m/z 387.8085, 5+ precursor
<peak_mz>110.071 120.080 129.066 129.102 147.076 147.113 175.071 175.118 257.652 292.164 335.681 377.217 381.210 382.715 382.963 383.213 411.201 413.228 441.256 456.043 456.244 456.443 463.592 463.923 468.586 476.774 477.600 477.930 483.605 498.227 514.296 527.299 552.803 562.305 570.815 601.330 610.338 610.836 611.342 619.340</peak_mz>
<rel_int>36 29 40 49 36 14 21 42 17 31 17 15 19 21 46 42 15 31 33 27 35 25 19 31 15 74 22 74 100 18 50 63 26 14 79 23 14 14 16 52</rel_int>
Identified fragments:
110.071 → immonium H
129.102 → y1-H2O
147.076 → a2
147.113 → y1
175.071 → b2
411.201 → internal SSVH
413.228 → y11+++
441.256 → y7++
476.774 → y8++
498.227 → b5
527.299 → y9++
562.305 → y10-NH3++
570.815 → y10++
610.338 → y11-H2O++
610.836 → y11-H2O++ isotope
611.342 → y11-H2O++ 2nd isotope
619.340 → y11++
Match: SSSVHSIPSTANRPNRPK [strong]
Matched intensity: 43%
Bonds covered: 8 of 17
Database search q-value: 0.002
Source protein: Calcium-activated potassium channel subunit alpha-1 (Kcnma1, Q08460)
Location: 1176-1193
Neutral mass: 1934.006 Da
Residues whose order the peaks leave open: S3-H5, S6-I7, N12-P17

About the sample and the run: Species in the dataset: Homo sapiens and Mus musculus. The study asks what sacsin, the protein lost in the neurodegenerative ataxia ARSACS, does in neurons. Endogenous sacsin was immunoprecipitated from SH-SY5Y cells differentiated into neurons, with SACS knockout cells as the negative control, to find its interactors. Label-free proteomics compared cerebella of 5-month-old Sacs knockout and wild-type mice (3 each, each injected twice). Sample details: strain: C57BL/6; material: cerebellum; genotype: wild type; extract: whole tissue lysate (8 M urea); method: Orbitrap Exploris 480. The proteins underwent trypsin digestion. Tandem mass spectra were obtained by HCD.